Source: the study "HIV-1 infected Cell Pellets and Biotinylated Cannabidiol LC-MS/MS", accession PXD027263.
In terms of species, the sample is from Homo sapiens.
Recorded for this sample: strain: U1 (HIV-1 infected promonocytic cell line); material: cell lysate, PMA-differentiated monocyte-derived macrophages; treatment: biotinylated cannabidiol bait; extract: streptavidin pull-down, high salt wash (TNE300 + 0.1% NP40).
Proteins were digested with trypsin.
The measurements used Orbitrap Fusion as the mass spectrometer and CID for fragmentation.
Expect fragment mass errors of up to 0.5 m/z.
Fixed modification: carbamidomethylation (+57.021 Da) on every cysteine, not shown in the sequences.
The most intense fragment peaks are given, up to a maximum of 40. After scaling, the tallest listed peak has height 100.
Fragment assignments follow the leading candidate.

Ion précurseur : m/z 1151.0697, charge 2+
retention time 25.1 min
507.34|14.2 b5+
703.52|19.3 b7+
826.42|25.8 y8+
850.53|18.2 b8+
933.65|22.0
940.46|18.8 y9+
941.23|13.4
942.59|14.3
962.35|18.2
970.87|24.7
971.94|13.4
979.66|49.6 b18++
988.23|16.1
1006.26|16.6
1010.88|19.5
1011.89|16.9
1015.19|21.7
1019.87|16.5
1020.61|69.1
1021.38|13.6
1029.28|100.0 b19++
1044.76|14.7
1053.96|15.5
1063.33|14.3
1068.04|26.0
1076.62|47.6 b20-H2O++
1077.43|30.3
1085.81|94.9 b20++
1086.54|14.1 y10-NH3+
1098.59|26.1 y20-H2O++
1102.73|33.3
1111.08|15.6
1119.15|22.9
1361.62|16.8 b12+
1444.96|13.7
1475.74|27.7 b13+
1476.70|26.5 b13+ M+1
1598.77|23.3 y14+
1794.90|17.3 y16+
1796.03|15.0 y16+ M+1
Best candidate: SGSKFPVFNM(ox)SYNPAENAVLL
Certainty: 0.90
Modified residues: oxidation on M10
Precursor mass error: +4.4 ppm
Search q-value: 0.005
Protein match: Coatomer subunit alpha (COPA, P53621)
Location: 359-379
Taxon: Homo sapiens
Residues the ladder does not order: S1-F5, P6-V7, N9-Y12, P14-A18